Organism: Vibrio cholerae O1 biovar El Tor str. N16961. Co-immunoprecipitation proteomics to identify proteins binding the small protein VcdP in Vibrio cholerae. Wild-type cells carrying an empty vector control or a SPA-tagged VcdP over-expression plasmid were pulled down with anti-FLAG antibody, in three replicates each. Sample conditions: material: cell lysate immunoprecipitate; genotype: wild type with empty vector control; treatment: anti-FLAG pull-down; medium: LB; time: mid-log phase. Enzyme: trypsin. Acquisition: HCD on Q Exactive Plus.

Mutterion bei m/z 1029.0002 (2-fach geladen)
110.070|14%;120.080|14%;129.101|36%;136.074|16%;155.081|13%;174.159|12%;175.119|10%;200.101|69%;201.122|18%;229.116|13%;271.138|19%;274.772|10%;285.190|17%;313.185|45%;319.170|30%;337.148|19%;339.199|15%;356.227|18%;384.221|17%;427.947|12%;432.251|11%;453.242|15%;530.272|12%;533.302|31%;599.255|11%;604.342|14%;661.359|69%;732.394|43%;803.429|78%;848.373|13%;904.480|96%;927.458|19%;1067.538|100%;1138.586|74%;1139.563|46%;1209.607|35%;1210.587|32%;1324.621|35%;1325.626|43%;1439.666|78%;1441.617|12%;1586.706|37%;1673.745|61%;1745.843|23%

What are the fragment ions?
175.119 → y1 +R
319.170 → y3 +GS
432.251 → y4 +I
533.302 → y5 +T
604.342 → y6 +A
661.359 → y7 +G
732.394 → y8 +A
803.429 → y9 +A
904.480 → y10 +T
1067.538 → y11 +Y
1138.586 → y12 +A
1209.607 → y13 +A
1324.621 → y14 +D
1439.666 → y15 +D
1673.745 → y17 +SF
200.101 → b3 +AGA
313.185 → b4 +L
384.221 → b5 +A
848.373 → b9
453.242 → b6-18
285.190 → a4
356.227 → a5
271.138 → int. AAGA
120.080 → immonium F
136.074 → immonium Y
1325.626 → y14 M+1

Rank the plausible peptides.
AGALASFDDAAYTAAGATIGSR - firm, 99%

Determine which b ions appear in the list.
b3, b4, b5 and b9.

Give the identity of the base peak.
At m/z 1067.538 the ion is y11, which denotes the last 11 residues (YTAAGATIGSR), charge 1+.